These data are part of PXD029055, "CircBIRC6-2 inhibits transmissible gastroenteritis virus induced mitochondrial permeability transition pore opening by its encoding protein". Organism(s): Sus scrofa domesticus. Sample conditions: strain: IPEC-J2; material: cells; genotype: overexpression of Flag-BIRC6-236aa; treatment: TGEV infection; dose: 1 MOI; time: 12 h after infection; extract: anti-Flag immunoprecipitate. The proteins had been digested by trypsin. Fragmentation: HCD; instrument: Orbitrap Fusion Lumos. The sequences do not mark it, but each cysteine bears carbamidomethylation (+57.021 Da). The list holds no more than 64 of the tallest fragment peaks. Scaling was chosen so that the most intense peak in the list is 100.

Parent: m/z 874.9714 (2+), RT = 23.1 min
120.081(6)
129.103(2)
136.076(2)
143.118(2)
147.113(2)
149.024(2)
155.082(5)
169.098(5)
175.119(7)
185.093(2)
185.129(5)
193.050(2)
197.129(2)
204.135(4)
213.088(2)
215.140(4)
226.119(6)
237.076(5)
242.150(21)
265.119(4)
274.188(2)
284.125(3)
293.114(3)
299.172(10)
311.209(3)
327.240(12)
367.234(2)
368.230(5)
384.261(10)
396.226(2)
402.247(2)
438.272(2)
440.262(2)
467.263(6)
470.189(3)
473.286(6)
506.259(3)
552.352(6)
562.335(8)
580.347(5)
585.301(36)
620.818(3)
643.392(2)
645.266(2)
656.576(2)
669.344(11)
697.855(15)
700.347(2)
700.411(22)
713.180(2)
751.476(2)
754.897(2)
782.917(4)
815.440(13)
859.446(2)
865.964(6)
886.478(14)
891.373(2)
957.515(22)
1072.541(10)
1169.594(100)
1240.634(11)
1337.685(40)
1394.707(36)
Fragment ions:
ion	m/z
y13	1169.59
y15	1337.69
y16	1394.71
y13^2	585.30
y8	700.41
y11	957.52
b3	242.15
y16^2	697.86
y10	886.48
y9	815.44
y15^2	669.34
y14	1240.63
y12	1072.54
AGLG internal	299.17
b7-18	562.34
y1	175.12
GPA internal	226.12
precursor-18^2	865.96
a7	552.35
y5	473.29
GP internal	155.08
PA internal	169.10
b2	185.13
b7	580.35
y18^2	782.92
APD internal	284.13
y14^2	620.82
PDAAD internal	470.19
y4	402.25
y2	274.19
PD-28 internal	185.09
y7	643.39
PD internal	213.09
Leading candidate: LAGLGPAPDAADGGLAGAVR - very strong
PTMs: none | Molecular formula: C75H125N23O25 | Calculated mass: 1747.9217 Da | Matched intensity: 81% | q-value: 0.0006 | Neutral mass: 1747.928 Da | Residues whose order the peaks leave open: L1-A2, G14-L15, G17-A18